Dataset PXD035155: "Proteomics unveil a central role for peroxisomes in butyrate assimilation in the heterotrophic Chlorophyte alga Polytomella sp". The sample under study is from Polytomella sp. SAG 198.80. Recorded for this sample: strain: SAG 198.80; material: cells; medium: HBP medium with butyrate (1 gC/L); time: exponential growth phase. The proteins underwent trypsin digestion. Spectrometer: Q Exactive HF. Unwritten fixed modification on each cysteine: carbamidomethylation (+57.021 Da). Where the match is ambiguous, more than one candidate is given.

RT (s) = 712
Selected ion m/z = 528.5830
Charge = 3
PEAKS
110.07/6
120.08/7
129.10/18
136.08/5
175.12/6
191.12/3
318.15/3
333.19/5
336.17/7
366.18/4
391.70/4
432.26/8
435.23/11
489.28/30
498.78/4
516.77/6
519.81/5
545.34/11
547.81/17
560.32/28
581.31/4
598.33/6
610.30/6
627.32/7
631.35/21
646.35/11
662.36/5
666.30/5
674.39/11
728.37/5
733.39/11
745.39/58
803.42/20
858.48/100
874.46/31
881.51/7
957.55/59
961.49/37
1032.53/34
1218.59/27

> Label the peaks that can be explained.
y1 175.12, y3 432.26, y4 545.34, y5 674.39, y6 803.42, y7 874.46, y8 961.49, y9 1032.53, y9++ 516.77, y11 1218.59, a2 191.12, imm. F 120.08

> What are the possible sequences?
{"FAM(+15.99)GEASAEELKER": "confident, 99%"}

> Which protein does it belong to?
STI1 domain-containing protein (PPAR00522_LOCUS22116, A0A7S0VN33, Polytomella parva), residues 525 to 538.

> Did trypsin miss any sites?
After K12; 1 in total.

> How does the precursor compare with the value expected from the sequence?
Calc. m/z 528.5839, error -1.6 ppm.

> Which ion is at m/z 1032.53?
Assignment for m/z 1032.53: y9, i.e. the last 9 residues (ASAEELKER), charge 1+.